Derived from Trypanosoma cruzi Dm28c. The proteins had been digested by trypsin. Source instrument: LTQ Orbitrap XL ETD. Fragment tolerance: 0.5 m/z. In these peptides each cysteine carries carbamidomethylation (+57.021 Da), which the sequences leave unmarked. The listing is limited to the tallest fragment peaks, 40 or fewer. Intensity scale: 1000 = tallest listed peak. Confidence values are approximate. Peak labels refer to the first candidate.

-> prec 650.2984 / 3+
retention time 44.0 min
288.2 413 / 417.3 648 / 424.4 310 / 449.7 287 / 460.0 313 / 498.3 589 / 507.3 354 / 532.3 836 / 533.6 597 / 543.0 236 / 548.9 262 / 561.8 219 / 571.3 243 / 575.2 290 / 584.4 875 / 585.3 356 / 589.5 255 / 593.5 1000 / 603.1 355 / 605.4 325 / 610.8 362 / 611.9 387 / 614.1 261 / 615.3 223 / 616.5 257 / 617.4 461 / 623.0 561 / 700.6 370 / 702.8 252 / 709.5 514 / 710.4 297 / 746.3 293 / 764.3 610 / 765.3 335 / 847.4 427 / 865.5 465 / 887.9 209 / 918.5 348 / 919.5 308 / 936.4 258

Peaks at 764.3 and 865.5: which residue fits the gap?
The separation is 101.2, consistent with threonine (T) at residue mass 101.0.

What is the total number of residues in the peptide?
It has 16 residues.

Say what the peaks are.
m/z 288.2: y2
m/z 417.3: y3
m/z 507.3: b8++
m/z 532.3: y4
m/z 543.0: b9++
m/z 593.5: b10++
m/z 709.5: b12++
m/z 746.3: y6-H2O
m/z 764.3: y6
m/z 765.3: y6 iso1
m/z 865.5: y7
m/z 887.9: b15++
m/z 936.4: y8

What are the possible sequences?
EKQVM[Oxidation]M[Oxidation]FSATMTDELR 99%

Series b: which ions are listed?
b8, b9, b10, b12 and b15.